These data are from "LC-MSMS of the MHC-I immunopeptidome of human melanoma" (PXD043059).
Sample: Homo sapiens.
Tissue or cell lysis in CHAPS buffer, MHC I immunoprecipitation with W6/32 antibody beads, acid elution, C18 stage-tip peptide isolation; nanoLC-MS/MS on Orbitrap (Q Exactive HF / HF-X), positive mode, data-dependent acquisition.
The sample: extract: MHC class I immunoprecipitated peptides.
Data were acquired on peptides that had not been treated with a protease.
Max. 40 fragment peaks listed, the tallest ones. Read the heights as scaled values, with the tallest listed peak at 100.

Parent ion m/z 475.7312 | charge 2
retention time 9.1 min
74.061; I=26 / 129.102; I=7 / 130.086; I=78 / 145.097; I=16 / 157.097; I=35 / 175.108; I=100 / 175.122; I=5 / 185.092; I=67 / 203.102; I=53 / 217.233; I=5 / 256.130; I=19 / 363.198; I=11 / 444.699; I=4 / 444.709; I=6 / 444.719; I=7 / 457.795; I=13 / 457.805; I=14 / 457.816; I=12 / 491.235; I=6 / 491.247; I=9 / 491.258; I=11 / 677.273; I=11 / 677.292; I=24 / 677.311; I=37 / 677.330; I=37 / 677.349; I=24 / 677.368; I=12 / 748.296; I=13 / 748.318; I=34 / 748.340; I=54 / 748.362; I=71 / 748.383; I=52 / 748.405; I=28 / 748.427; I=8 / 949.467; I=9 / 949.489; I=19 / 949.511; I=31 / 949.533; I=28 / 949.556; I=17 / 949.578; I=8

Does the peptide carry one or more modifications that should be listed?
The answer is no.

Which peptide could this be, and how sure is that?
* TTAGEQSTR: almost certain

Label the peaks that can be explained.
175.108 → a2+
748.362 → y7+
185.092 → b2-H2O+
203.102 → b2+
677.330 → y6+
74.061 → a1+
256.130 → b3-H2O+
363.198 → y3+
491.258 → y4+
175.122 → y1+

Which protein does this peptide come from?
Guanine nucleotide-binding protein-like 3 (GNL3, Q9BVP2), residues 520 to 528.

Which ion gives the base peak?
It is a2+ at m/z 175.108: the first 2 residues (TT), charge 1+, minus CO.

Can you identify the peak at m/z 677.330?
Assignment for m/z 677.330: y6+, i.e. the last 6 residues (GEQSTR), charge 1+.